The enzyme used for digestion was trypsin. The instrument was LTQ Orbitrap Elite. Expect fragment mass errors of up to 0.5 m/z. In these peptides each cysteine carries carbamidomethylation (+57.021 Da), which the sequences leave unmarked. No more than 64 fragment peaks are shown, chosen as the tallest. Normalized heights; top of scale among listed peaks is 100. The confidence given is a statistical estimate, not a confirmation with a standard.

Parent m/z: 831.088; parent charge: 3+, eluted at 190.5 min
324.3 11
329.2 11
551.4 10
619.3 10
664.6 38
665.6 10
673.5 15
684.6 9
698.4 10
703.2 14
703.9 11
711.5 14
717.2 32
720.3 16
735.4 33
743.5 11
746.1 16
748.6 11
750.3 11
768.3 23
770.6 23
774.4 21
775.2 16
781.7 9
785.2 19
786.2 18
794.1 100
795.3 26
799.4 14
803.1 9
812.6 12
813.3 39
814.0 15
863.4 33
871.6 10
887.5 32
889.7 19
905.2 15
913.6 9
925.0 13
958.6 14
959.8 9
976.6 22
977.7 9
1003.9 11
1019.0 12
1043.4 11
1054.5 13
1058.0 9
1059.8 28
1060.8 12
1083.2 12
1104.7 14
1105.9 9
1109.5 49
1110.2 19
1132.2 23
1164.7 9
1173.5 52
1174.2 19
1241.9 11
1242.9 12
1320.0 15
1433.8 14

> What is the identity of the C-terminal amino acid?
Glutamine, Q.

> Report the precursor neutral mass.
It comes to 2490.242 Da, via (m/z − 1.00728) × 3.

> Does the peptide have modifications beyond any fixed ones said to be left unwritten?
Nope.

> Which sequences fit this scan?
1. YCVQLAQIQSQITALEEQLQQ	very strong

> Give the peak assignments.
774.4  y6
887.5  y7 +L
958.6  y8 +A
1059.8  y9 +T
324.3  b2 +YC
551.4  b4 +VQ
664.6  b5 +L
735.4  b6 +A
863.4  b7 +Q
976.6  b8 +I
1104.7  b9 +Q
717.2  b12++ +SQI
803.1  b14++ +TA
1109.5  b19++
1173.5  b20++ +Q
794.1  b14-H2O++
665.6  b5 isotope
959.8  y8 isotope
977.7  b8 isotope
1060.8  y9 isotope
1105.9  b9 isotope

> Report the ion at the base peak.
The identity of the m/z 794.1 peak is b14-H2O++: the first 14 residues (YCVQLAQIQSQITA), charge 2+ after loss of water.

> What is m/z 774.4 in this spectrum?
m/z 774.4 is due to y6, that is, the last 6 residues (EEQLQQ), charge 1+.

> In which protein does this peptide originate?
Keratin, type I cytoskeletal 10 (KRT10, I3LDS3), residues 412 to 432 (other genes whose proteins hold it: 12).